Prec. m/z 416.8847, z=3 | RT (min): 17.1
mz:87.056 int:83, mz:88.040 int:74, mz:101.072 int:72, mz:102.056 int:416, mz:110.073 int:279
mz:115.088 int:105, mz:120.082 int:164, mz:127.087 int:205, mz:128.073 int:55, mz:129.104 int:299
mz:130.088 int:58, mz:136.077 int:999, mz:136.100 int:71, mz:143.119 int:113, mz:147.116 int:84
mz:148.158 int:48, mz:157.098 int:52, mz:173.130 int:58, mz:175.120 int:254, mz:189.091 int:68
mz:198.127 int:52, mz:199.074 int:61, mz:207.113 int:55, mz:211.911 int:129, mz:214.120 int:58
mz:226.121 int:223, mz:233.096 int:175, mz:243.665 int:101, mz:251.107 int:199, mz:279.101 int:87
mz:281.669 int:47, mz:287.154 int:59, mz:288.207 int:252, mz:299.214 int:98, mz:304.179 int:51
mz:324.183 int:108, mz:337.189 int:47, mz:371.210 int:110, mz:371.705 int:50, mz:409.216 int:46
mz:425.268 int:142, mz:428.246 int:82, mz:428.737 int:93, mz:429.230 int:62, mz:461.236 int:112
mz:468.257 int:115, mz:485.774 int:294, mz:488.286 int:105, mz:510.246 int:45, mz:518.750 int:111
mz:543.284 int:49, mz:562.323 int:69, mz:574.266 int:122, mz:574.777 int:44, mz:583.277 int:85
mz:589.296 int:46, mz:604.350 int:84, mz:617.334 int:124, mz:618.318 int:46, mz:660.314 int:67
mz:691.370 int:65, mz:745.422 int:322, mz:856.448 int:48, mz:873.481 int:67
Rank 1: YDPQKEAELR (confidence 0.99)
Chemical formula: C54H85N15O19 | Theoretical neutral mass: 1247.6146 Da | Error: +14.1 ppm | Cleavages seen: 8 of 9 | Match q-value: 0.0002 | Protein: Calponin-2 (CNN2, Q99439) | Observed mass: 1247.632 Da
Annotated peaks:
136.077,imm Y
102.056,imm E
745.422,y6
485.774,y8++
175.120,y1
288.207,y2
251.107,a2
617.334,y5
324.183,y8+++
488.286,y4
428.737,y7-NH3++
279.101,b2
428.246,y7-H2O++
88.040,imm D
101.072,imm Q
873.481,y7
543.284,y9++
856.448,y7-NH3

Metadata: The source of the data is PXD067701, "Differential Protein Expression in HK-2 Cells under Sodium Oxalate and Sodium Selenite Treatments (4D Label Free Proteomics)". Organism of origin: Homo sapiens. Recorded for this sample: strain: HK-2; material: cells. Protein cleavage by trypsin. Fragmentation was carried out by HCD, with Q Exactive as the instrument.